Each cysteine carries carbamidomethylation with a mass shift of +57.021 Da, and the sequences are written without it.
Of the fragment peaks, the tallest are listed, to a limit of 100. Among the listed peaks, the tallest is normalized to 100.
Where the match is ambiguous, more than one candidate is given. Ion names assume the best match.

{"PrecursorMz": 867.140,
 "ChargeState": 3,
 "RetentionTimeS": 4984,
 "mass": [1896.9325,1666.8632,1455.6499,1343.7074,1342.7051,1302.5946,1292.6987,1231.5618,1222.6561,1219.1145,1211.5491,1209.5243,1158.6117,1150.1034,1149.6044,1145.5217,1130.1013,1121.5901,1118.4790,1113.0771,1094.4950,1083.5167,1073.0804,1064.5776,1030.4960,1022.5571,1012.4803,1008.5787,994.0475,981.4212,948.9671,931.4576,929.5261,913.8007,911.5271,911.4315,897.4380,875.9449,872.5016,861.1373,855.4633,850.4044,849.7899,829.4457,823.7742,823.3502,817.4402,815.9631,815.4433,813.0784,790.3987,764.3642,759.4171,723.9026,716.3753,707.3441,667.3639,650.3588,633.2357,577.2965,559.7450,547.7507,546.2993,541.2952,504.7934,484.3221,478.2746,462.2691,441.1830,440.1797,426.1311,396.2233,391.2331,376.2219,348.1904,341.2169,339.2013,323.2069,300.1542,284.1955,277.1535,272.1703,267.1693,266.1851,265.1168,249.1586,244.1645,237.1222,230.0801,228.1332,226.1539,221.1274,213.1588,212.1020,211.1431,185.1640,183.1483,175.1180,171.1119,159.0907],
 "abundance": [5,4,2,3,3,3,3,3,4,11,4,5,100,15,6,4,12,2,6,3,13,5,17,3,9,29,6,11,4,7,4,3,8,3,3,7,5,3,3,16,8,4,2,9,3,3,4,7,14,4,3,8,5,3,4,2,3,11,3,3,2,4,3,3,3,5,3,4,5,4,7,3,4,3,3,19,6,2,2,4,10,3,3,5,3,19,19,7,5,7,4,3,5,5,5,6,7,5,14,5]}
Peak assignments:
m/z 175.1180: y1
m/z 650.3588: y5
m/z 546.2993: y9^2+
m/z 667.3639: y11^2+
m/z 723.9026: y12^2+
m/z 759.4171: y13^2+
m/z 815.9631: y14^2+
m/z 872.5016: y15^2+
m/z 929.5261: y16^2+
m/z 994.0475: y17^2+
m/z 1022.5571: y18^2+
m/z 1073.0804: y19^2+
m/z 1130.1013: y20^2+
m/z 1158.6117: y21^2+
m/z 1222.6561: y22^2+
m/z 815.4433: y22^3+
m/z 284.1955: b2
m/z 341.2169: b3
m/z 171.1119: b3^2+
m/z 228.1332: b4^2+
m/z 1121.5901: y20-17^2+
m/z 1149.6044: y21-18^2+
m/z 1150.1034: y21-17^2+
m/z 266.1851: b2-18
m/z 267.1693: b2-17
m/z 323.2069: b3-18
m/z 1064.5776: b10-18
m/z 861.1373: p-18^3+
m/z 300.1542: internal LEG
Peptide call: [Acetyl]-LKGNTGENLLALLEGRLDNVVYR
Probability correct: 55%
Also possible: LK[Acetyl]GNTGENLLALLEGRLDNVVYR (30%)
Precursor neutral mass: 2598.398 Da

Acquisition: Digestion enzyme: trypsin. Fragmentation by HCD; spectra measured on Orbitrap Fusion Lumos.